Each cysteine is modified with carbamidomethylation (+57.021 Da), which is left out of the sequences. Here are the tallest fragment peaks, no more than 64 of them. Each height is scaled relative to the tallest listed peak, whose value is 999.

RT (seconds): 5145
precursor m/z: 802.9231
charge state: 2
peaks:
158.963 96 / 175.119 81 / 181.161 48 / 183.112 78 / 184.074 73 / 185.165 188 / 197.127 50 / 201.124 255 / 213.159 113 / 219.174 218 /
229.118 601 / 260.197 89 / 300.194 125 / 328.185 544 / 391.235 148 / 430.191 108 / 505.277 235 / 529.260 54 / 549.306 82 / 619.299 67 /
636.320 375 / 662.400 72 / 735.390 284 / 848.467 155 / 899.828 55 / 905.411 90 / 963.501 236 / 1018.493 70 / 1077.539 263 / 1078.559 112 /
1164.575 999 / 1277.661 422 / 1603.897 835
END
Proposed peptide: LDVLSNDLVMNMLK
Conf.: almost certain
Mods: none
Molecular formula: C69H121N17O22S2
Calculated monoisotopic mass: 1603.8314 Da
Share of listed intensity explained: 72%
Cleavages seen: 11 of 13
Source protein: Fructose-1,6-bisphosphatase 1 (FBP1, P09467)
Protein positions: 74-87
Taxon: Homo sapiens
Labelled peaks:
ion	m/z
y2	260.197
y3	391.235
y4	505.277
y5	636.320
y6	735.390
y7	848.467
y8	963.501
y9	1077.539
y10	1164.575
y11	1277.661
b2	229.118
b3	328.185
y5-NH3	619.299
a2	201.124
a3	300.194
internal VL-CO	185.165
internal VL	213.159
internal LSND	430.191

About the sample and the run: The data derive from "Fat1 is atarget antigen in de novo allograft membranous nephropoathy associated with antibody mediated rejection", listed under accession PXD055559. Sample origin: Homo sapiens. Glomeruli laser-microdissected from 10 µm FFPE kidney sections, heat-extracted, trypsin-digested; nanoLC-ESI-MS/MS on Q Exactive or Orbitrap Exploris 480 with Ultimate 3000 RSLCnano, data-dependent acquisition, label-free. Conditions of this sample: material: kidney allograft glomeruli (laser-microdissected, FFPE). Proteins were cut into peptides with trypsin.